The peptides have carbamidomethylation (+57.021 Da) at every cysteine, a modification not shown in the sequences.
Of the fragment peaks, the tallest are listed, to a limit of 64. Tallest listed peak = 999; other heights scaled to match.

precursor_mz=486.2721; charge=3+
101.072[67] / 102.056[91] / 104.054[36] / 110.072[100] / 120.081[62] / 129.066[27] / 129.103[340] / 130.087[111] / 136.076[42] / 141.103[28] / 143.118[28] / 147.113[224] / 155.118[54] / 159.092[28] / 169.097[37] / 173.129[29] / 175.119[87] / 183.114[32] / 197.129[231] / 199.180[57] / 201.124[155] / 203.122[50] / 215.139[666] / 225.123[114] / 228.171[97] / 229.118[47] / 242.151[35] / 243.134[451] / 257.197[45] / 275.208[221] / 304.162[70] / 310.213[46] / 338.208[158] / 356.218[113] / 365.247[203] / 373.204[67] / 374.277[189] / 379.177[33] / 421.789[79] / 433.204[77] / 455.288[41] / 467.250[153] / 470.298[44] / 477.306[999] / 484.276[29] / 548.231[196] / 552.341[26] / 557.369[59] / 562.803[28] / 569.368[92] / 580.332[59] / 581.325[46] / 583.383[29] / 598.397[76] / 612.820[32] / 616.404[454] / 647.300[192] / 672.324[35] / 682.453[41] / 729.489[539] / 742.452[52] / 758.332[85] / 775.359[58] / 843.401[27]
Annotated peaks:
immonium Q 101.072
immonium E 102.056
y1 175.119
y2 304.162
y6-H2O++ 379.177
y3 433.204
b8++ 455.288
b4 470.298
y4 548.231
b5-NH3 552.341
b5 569.368
y5 647.300
b6 682.453
y6-NH3 758.332
y6 775.359
Rank 1: LKEVVLQVDEER (90%)
PTMs: none | Molecular formula: C63H109N17O22 | Error: +0.8 ppm | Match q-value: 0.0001 | Protein's organism: Mus musculus | Measured neutral mass: 1455.794 Da

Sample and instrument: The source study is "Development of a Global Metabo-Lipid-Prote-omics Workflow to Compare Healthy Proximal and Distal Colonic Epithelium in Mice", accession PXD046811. The sample is from Mus musculus. Conditions of this sample: genotype: wild type; health: healthy. The enzyme used for digestion was trypsin. Spectra were acquired by HCD fragmentation; the instrument was Q Exactive HF-X.